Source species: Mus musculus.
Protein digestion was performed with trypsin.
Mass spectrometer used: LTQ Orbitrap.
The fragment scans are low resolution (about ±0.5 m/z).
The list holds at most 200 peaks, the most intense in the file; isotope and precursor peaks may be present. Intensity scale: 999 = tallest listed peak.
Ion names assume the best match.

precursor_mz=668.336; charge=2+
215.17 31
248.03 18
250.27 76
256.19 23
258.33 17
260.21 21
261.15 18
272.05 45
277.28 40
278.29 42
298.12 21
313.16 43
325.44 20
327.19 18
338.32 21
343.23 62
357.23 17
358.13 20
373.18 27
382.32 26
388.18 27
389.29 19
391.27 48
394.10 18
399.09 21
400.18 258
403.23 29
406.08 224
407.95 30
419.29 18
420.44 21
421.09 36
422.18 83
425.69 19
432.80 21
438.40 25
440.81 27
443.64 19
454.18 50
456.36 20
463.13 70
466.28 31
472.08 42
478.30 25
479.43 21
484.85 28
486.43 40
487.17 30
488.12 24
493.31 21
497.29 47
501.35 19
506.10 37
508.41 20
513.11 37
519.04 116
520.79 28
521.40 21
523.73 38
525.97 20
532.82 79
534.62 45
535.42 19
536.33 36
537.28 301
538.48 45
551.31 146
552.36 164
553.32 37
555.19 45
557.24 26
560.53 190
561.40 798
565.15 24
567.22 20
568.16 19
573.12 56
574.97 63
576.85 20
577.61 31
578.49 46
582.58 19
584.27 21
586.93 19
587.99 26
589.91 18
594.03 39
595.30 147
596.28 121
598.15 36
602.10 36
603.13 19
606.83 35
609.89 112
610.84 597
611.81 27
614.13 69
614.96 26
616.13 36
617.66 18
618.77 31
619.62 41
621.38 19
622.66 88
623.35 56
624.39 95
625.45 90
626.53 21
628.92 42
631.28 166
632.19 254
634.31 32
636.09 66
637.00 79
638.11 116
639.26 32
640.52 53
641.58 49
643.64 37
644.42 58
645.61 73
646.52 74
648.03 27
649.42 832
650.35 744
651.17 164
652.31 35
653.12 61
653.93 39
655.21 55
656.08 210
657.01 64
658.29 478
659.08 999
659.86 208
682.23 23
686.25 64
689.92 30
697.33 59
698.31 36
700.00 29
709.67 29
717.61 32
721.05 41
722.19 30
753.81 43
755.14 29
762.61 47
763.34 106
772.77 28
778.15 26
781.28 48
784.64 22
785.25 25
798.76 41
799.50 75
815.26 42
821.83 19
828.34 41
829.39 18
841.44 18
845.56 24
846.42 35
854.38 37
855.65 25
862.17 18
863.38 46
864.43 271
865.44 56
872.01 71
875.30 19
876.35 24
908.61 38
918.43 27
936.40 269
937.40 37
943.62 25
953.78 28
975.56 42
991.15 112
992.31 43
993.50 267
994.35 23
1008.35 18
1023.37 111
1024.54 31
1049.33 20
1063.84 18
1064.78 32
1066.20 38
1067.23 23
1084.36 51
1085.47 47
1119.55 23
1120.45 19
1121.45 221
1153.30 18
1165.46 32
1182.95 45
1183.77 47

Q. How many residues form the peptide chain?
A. A total of 12 residues.

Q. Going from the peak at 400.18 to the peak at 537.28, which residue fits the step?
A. The residue matching the gap of 137.10 is histidine (H), residue mass 137.06.

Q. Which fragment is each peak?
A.
215.17  b2
272.05  b3
313.16  y2
343.23  b4
400.18  y3
454.18  b5-H2O
537.28  y4
552.36  y10-H2O++
555.19  b6-H2O
561.40  y10++
610.84  y11++
650.35  y5
651.17  y5 iso1
658.29  a7
659.08  p-H2O++
686.25  b7
763.34  y6
799.50  b8
846.42  y7-H2O
864.43  y7
865.44  y7 iso1
918.43  b9-H2O
936.40  b9
937.40  b9 iso1
993.50  y8
994.35  y8 iso1
1023.37  b10
1024.54  b10 iso1
1121.45  y10

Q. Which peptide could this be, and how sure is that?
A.
1. DVGAETLLHSC[Carbamidomethyl]K[Label:13C(6)] - 0.99

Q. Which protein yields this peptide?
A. Cytosolic non-specific dipeptidase (Cndp2, Q9D1A2), residues 290 to 301.

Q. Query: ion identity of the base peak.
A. m/z 659.08 is assigned as p-H2O++, that is, the whole peptide after loss of water.

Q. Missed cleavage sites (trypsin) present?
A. No, none.